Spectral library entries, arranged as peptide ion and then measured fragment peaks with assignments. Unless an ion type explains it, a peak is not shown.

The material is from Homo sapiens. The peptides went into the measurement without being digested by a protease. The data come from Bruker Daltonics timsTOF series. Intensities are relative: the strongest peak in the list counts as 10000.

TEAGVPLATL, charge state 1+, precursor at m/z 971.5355
302.1330; 392 <b(3)>
304.1870; 208 <y(3)>
359.1530; 988 <b(4)>
383.2290; 1176 <int. PLAT>
440.2070; 643 <b(5)-H2O>
458.2210; 1072 <b(5)>
496.3060; 1096 <y(5)-H2O>
514.3200; 10000 <y(5)>
537.2690; 213 <b(6)-H2O>
555.2590; 418 <b(6)>
668.3440; 811 <b(7)>
721.3800; 936 <b(8)-H2O>
739.3750; 905 <b(8)>
812.4460; 363 <a(9)>
840.4430; 585 <b(9)>
Match confidence: very strong, 99%

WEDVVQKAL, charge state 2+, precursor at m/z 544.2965
314.1680; 813 <int. DVV>
316.1230; 1272 <b(2)>
344.1420; 1376 <int. EDV>
427.2670; 763 <int. VQKA>
431.1510; 1979 <b(3)>
441.2780; 1121 <y(4)-H2O>
530.2180; 1058 <b(4)>
535.2770; 816 <p-H2O^2+>
541.3310; 779 <y(5)-NH3>
558.3580; 2881 <y(5)>
629.2850; 1557 <b(5)>
657.4270; 2547 <y(6)>
740.3130; 1488 <b(6)-NH3>
772.4480; 10000 <y(7)>
868.4080; 1976 <b(7)-NH3>
901.4920; 2865 <y(8)>
939.4570; 2399 <b(8)-NH3>
Match confidence: strong, 90%

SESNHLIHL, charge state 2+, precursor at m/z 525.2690
251.1500; 767 <y(2)-H2O>
269.1550; 1619 <y(2)>
304.1090; 830 <b(3)>
339.1330; 773 <int. SNH>
364.2330; 657 <y(3)-H2O>
452.2190; 3337 <int. SNHL>
495.3290; 859 <y(4)>
501.2850; 709 <int. HLIH>
527.2160; 2107 <a(5)>
555.2110; 2150 <b(5)>
632.3840; 1854 <y(5)>
640.3010; 1564 <a(6)>
650.2880; 1490 <b(6)-H2O>
668.2990; 6421 <b(6)>
746.4290; 493 <y(6)>
753.3880; 382 <a(7)>
763.3830; 1772 <b(7)-H2O>
781.3790; 6328 <b(7)>
815.4260; 507 <y(7)-H2O>
833.4560; 6631 <y(7)>
918.4330; 2238 <b(8)>
945.4820; 760 <y(8)-NH3>
962.4820; 928 <y(8)>
1049.5260; 10000 <p>
Match confidence: very strong, 99%

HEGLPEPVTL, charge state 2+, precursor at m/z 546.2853
324.1250; 299 <b(3)>
409.2170; 1170 <a(4)>
429.2600; 426 <y(4)>
437.2080; 2527 <b(4)>
635.3080; 735 <a(6)>
645.2930; 364 <b(6)-H2O>
663.3040; 10000 <b(6)>
742.3290; 292 <b(7)-H2O>
760.3620; 563 <b(7)>
831.4320; 2139 <a(8)>
841.4070; 359 <b(8)-H2O>
859.4250; 2859 <b(8)>
942.4500; 490 <b(9)-H2O>
960.4640; 579 <b(9)>
1091.5630; 1323 <p>
Match confidence: very strong, 99%